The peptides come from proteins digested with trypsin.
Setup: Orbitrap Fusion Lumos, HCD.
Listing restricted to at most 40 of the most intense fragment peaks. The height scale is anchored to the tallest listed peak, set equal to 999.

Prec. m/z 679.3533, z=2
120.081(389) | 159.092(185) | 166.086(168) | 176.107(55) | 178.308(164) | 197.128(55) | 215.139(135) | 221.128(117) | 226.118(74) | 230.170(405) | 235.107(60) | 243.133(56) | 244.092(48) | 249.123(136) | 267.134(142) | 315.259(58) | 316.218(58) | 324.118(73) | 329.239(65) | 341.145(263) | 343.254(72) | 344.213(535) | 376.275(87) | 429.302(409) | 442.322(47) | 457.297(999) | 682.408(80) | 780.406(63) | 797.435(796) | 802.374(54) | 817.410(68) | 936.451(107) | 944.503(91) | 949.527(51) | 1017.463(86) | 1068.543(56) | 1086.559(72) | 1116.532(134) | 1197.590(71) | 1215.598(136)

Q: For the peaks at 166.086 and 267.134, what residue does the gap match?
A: Observed 101.048, residue mass 101.048, matched to threonine (T).

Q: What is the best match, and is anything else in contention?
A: [TMT6plex]-NIPQDFFTF (almost certain)

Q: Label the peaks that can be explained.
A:
y(1): 166.086
y(2): 267.134
b(1): 344.213
b(2): 457.297
b(4): 682.408
b(5): 797.435
b(6): 944.503
y(2)-H2O: 249.123
b(5)-NH3: 780.406
a(1): 316.218
a(2): 429.302
internal PQ: 226.118
internal QD: 244.092
internal PQD: 341.145
immonium F: 120.081
intact tag: 230.170

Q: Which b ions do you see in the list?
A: b1, b2, b4, b5 and b6.

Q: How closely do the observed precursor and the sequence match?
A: The theoretical m/z is 679.3531, which gives an error of +0.3 ppm.

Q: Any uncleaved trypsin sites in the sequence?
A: None present.

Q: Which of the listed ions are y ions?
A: y1 and y2.